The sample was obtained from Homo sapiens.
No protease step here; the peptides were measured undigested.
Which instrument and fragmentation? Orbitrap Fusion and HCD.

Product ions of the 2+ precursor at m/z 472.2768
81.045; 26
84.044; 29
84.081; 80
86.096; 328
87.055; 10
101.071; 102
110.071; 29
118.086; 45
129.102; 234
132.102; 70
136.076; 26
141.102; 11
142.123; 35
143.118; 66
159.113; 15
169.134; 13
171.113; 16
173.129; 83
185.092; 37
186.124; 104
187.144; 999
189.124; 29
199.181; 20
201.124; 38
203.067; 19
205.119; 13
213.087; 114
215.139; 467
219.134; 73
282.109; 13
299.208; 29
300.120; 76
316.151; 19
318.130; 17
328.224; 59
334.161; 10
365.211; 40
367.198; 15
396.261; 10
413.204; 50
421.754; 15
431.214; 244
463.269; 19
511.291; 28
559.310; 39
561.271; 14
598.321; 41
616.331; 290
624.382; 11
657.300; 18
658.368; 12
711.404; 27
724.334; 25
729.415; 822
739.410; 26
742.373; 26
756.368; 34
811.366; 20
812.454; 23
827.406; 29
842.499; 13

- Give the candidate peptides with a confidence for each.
  TLLGKPDSI (confidence 99%)

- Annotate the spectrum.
  132.102: y1 | 219.134: y2 | 334.161: y3 | 431.214: y4 | 559.310: y5 | 616.331: y6 | 729.415: y7 | 365.211: y7++ | 842.499: y8 | 421.754: y8++ | 215.139: b2 | 328.224: b3 | 812.454: b8 | 201.124: y2-H2O | 316.151: y3-H2O | 413.204: y4-H2O | 598.321: y6-H2O | 711.404: y7-H2O | 187.144: a2 | 463.269: p-H2O++ | 143.118: internal LG-CO | 171.113: internal LG | 185.092: internal PD-CO | 186.124: internal GK | 203.067: internal DS | 213.087: internal PD | 282.109: internal PDS-H2O | 299.208: internal LGK | 300.120: internal PDS | 396.261: internal LGKP | 84.081: immonium K-NH3 | 86.096: immonium L/I

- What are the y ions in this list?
  y1, y2, y3, y4, y5, y6, y7 and y8.

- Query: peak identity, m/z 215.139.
  m/z 215.139: b2, the first 2 residues (TL), charge 1+.

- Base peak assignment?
  Ion: a2. m/z: 187.144. Corresponds to the first 2 residues (TL), charge 1+, minus CO.